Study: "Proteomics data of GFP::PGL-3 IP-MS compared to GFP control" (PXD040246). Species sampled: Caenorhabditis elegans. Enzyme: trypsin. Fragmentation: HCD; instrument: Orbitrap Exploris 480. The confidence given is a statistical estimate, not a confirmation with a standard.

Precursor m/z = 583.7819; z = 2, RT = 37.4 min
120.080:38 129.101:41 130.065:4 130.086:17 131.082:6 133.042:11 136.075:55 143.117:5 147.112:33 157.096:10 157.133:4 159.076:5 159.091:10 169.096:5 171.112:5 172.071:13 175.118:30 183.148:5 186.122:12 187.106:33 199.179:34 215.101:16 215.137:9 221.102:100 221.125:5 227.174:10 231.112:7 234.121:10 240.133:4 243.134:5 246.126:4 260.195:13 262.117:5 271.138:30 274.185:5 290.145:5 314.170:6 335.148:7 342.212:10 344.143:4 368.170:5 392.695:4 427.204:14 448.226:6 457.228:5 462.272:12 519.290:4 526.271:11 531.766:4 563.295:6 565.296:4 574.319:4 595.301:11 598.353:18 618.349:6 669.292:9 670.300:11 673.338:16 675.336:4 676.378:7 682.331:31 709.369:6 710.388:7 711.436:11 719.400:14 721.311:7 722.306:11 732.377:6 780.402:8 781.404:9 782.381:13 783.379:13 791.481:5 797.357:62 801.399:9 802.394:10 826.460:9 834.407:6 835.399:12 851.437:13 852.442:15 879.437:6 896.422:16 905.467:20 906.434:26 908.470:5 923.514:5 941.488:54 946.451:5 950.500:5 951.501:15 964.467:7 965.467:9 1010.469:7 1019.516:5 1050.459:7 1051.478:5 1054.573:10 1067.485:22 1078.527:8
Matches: {"VGNVDSFLC[Carbamidomethyl]R": "99%"}
PTMs: carbamidomethylation on C9
Precursor mass error: -4.9 ppm
Matched intensity: 25%
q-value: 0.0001
Source protein: Autophagy-related protein 2 (atg-2, Q21480)
Organism: Caenorhabditis elegans
Order taken from the database: none
Identified fragments: 120.080 immonium F | 129.101 a2 | 133.042 immonium C(cam) | 157.096 b2 | 175.118 y1 | 271.138 b3 | 335.148 y2 | 448.226 y3 | 595.301 y4 | 682.331 y5 | 797.357 y6 | 896.422 y7 | 1010.469 y8 | 1050.459 y9-NH3 | 1067.485 y9